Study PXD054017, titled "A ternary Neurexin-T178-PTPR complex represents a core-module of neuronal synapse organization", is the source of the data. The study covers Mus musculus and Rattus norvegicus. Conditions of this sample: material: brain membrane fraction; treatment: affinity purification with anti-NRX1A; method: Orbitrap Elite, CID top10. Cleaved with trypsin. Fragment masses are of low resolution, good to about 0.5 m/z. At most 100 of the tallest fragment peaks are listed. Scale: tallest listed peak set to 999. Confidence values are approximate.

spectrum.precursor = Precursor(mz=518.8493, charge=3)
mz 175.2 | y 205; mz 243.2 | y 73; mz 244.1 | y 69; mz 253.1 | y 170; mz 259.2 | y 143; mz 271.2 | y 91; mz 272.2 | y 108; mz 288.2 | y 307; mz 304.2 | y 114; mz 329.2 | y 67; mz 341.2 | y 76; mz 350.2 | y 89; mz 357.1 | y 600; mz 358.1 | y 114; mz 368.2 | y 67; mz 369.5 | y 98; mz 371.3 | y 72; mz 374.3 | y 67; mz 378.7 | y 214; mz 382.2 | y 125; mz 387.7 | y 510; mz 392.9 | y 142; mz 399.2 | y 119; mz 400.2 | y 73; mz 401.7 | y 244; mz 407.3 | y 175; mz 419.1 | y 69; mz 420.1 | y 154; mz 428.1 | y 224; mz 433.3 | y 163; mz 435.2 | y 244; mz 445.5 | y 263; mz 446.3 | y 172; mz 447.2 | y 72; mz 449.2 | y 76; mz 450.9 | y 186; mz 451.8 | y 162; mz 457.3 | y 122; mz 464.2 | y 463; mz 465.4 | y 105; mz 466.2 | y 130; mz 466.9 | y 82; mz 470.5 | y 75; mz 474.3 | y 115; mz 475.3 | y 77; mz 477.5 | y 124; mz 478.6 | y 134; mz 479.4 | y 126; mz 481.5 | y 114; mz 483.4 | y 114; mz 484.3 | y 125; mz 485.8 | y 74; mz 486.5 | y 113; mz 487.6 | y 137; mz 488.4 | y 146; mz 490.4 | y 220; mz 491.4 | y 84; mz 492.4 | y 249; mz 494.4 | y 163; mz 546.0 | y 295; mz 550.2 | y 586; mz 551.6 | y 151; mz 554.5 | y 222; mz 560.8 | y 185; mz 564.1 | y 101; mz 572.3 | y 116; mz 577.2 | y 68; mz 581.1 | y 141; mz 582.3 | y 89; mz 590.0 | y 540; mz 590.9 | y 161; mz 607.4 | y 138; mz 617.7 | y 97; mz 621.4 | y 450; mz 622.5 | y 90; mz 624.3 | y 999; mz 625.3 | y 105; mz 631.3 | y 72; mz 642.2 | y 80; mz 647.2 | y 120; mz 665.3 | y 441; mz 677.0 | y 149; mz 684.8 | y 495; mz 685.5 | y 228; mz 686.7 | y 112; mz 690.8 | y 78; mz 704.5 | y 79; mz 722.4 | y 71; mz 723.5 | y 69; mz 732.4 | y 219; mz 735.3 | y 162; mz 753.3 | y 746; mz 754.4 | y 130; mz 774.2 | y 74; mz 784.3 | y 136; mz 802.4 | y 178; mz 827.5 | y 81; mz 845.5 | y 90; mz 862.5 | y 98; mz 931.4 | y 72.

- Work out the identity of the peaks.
  m/z 175.2: y1
m/z 304.2: y2
m/z 464.2: y3
m/z 624.3: y4
m/z 753.3: y5
m/z 560.8: y8²⁺
m/z 722.4: y11²⁺
m/z 435.2: b4
m/z 550.2: b5
m/z 665.3: b6
m/z 802.4: b7
m/z 401.7: b7²⁺
m/z 931.4: b8
m/z 466.2: b8²⁺
m/z 690.8: b11²⁺
m/z 735.3: y5-H2O
m/z 465.4: y3+i
m/z 625.3: y4+i
m/z 754.4: y5+i

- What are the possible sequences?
  [Gln->pyro-Glu]-QADHDDHEC[Carbamidomethyl]C[Carbamidomethyl]ER - high, 99%

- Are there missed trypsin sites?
  None were missed.

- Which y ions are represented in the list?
  y1, y2, y3, y4, y5, y8 and y11.

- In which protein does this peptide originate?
  Potassium voltage-gated channel subfamily A member 1 (Kcna1, P16388, Mus musculus), residues 27 to 38; number of other genes with the same peptide: 1.